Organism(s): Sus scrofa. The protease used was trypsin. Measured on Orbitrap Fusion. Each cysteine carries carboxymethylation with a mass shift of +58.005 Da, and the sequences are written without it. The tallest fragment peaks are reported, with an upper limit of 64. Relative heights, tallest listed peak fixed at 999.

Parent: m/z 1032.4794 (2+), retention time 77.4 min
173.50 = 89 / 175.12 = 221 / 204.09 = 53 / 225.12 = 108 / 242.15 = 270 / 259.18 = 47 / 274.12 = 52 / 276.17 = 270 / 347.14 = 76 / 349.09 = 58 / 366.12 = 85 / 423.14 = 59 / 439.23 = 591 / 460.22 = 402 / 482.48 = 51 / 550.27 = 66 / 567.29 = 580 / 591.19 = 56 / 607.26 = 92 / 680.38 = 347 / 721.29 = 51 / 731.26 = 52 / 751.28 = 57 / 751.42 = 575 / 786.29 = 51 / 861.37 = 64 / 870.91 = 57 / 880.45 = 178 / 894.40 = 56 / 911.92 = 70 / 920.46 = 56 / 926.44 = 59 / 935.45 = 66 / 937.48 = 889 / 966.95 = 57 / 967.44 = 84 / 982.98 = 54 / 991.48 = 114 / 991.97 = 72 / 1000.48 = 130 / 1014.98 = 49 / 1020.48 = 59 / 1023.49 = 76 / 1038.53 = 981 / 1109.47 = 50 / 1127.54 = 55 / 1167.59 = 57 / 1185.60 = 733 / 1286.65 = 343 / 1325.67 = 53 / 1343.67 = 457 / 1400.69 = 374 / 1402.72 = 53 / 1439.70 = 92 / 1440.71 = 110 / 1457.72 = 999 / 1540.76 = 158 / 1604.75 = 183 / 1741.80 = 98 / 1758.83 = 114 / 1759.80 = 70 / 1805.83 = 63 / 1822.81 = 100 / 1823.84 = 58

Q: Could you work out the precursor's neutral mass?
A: The neutral mass is 2062.944 Da, from (m/z − 1.00728) × 2.

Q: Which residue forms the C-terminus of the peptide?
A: R (arginine).

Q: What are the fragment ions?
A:
mz,ion
175.12,y1
225.12,b2-NH3
242.15,b2
276.17,y2
347.14,internal QW(+31.99)
366.12,internal W(+31.99)M(+15.99)
423.14,internal W(+31.99)M(+15.99)G
439.23,y3
460.22,b3
567.29,y4
607.26,b4
680.38,y5
751.42,y6
861.37,b8-H2O
880.45,y7
911.92,y16(2+)
920.46,y8-NH3
937.48,y8
967.44,y17-NH3(2+)
1000.48,parent-CH4SO(2+)
1023.49,parent-H2O(2+)
1038.53,y9
1109.47,b10-H2O
1167.59,y10-H2O
1185.60,y10
1286.65,y11
1325.67,y12-H2O
1343.67,y12
1400.69,y13
1439.70,y14-H2O
1440.71,y14-H2O M+1
1457.72,y14
1540.76,y15-CH4SO
1604.75,y15
1758.83,y16-CH4SO
1822.81,y16

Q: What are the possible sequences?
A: LQW(+31.99)M(+15.99)GGGTFTGEALQYTR
Confidence: 90%

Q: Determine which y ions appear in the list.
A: y1, y2, y3, y4, y5, y6, y7, y8, y9, y10, y11, y12, y13, y14, y15 and y16.

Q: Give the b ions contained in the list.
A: b2, b3 and b4.

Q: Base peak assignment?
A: Peak m/z 1457.72 -> y14: the last 14 residues (GGGTFTGEALQYTR), charge 1+.